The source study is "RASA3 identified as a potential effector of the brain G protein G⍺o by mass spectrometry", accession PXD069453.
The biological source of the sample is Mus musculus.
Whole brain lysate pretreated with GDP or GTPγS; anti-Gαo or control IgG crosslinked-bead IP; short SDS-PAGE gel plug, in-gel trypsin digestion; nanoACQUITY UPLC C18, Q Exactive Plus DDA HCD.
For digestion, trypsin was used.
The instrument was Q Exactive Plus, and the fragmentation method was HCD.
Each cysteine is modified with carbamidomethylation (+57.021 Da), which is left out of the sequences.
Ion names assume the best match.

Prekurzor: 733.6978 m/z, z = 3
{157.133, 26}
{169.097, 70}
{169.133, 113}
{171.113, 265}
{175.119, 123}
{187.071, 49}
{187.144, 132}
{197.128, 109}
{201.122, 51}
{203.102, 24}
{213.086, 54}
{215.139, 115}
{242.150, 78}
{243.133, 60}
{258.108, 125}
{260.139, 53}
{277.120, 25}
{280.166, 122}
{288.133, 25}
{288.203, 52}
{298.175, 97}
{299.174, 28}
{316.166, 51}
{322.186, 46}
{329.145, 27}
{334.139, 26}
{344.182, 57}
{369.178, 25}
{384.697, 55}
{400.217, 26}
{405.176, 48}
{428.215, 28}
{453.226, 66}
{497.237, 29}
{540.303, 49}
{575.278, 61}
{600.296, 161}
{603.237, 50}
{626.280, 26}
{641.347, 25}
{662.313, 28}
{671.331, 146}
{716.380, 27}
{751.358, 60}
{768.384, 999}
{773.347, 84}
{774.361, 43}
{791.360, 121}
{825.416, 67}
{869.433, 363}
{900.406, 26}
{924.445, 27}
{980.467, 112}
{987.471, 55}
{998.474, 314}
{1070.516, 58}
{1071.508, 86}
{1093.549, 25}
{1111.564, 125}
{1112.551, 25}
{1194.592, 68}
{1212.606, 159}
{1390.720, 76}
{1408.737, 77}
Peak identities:
ion	m/z
y(6)	768.384
y(7)	869.433
y(8)	998.474
b(2)	171.113
y(4)	600.296
y(10)	1212.606
y(5)	671.331
int. TL-CO	187.144
int. AGE	258.108
y(9)	1111.564
y(1)	175.119
int. PVT-H2O	280.166
b(8)	791.360
int. TL	215.139
int. PV-CO	169.133
y(8)-H2O	980.467
int. PV	197.128
int. PVT	298.175
b(8)-H2O	773.347
b(3)	242.150
y(12)	1408.737
y(12)-H2O	1390.720
int. PA	169.097
y(10)-H2O	1194.592
y(3)	453.226
b(6)	575.278
int. LE	243.133
y(6)-NH3	751.358
b(11)-H2O	1070.516
int. TLE	344.182
y(6)++	384.697
b(10)	987.471
int. VT	201.122
int. PAF	316.166
int. GE	187.071
int. PVTLE	540.303
int. AGEF	405.176
y(2)	322.186
b(5)	428.215
b(7)	662.313
b(4)	299.174
int. GEF	334.139
a(5)	400.217
y(9)-H2O	1093.549
int. PVTLET	641.347
int. EF	277.120
Suggested sequence: AVAGEFSEPVTLETPAFMFR [99%]
Mods: none
Mass error: -0.1 ppm
Bond coverage: 17 of 19
From protein: Fibronectin type III and SPRY domain-containing protein 1 (Fsd1, Q7TPM6)
Position in protein: 252-271
Protein's organism: Mus musculus
Precursor neutral mass: 2198.072 Da
Stretches of unproven order: A1-V2, P9-V10